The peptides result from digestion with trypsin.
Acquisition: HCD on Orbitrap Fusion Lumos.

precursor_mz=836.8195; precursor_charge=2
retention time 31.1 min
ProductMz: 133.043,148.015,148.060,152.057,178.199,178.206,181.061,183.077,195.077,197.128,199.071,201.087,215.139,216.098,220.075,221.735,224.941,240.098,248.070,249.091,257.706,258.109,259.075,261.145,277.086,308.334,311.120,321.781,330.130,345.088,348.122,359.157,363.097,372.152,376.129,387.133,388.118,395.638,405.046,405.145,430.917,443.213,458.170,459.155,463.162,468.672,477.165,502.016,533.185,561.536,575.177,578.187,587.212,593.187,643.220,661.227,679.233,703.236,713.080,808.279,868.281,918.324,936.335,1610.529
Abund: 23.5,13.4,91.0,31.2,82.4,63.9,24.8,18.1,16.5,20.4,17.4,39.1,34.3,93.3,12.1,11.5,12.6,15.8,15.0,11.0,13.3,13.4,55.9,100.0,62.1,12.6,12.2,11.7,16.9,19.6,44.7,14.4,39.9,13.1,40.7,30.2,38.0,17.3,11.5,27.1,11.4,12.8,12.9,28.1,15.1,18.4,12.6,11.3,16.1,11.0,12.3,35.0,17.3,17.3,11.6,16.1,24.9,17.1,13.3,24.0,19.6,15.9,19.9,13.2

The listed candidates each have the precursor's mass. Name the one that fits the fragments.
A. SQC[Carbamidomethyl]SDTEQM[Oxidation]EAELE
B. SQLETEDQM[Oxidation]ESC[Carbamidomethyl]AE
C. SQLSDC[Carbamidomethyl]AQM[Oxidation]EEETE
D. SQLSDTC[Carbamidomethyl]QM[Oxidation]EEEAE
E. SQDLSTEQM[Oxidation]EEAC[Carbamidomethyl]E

Answer: A

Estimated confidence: 99%
Fragment annotation: y2 (261.145); b2 (216.098); y1 (148.060); internal-M[Oxidation]EA (348.122); b3 (376.129); internal-C[Carbamidomethyl]SD (363.097); b5 (578.187); internal-EQM[Oxidation]-H2O (387.133); internal-EQM[Oxidation] (405.145); b6 (679.233); b7 (808.279); imm C(cam) (133.043); b8 (936.335); internal-C[Carbamidomethyl]SD-H2O (345.088); b2-NH3 (199.071); internal-EAE (330.130); b6-H2O (661.227); b8-H2O (918.324); b4 (463.162); internal-TEQ (359.157); y4-H2O (443.213); internal-M[Oxidation]EAE (477.165)